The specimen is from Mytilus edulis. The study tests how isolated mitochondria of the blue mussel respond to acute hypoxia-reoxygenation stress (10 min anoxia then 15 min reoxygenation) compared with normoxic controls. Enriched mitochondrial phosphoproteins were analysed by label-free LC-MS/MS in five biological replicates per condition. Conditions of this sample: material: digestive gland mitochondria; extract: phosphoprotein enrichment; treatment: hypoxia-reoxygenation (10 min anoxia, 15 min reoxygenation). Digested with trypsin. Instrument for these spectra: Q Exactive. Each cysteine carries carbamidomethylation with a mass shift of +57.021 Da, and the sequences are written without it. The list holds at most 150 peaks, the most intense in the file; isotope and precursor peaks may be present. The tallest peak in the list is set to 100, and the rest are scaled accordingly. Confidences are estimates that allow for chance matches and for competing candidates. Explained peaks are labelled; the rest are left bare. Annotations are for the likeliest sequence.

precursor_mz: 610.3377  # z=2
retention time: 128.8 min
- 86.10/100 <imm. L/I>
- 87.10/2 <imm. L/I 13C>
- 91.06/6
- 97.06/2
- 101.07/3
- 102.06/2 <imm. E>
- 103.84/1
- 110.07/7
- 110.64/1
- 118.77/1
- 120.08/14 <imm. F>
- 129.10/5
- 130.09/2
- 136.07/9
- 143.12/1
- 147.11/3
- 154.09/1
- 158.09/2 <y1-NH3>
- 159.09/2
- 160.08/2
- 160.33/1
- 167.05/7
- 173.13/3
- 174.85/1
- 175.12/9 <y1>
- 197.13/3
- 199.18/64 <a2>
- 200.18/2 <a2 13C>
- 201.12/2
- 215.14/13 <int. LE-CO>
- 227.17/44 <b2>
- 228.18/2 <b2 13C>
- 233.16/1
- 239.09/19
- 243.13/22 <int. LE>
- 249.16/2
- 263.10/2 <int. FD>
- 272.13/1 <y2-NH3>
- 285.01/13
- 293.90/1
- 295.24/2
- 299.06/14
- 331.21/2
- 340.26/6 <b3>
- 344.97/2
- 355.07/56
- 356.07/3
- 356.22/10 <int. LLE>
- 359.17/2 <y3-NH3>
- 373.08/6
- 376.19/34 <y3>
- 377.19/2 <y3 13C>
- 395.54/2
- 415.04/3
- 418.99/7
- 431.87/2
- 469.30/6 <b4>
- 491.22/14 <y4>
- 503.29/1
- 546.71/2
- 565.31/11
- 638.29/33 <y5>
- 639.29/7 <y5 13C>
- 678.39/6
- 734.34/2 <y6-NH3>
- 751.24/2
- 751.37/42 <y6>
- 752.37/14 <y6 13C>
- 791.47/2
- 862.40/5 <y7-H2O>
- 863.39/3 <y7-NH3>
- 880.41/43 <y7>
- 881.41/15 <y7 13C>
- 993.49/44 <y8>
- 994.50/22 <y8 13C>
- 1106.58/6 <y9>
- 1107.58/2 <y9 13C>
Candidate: LLLELFDSNR (confidence 99%)
PTMs: none | Chemical formula: C55H90N14O17 | Mass error: +0.0 ppm | Cleavages seen: 8 of 9 | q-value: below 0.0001 | Protein match: E3 ubiquitin-protein ligase (MEDL_45704, A0A8S3TH29) | Residues: 92-101 | Organism: Mytilus edulis | Neutral mass: 1218.661 Da | Order taken from the database: S8-N9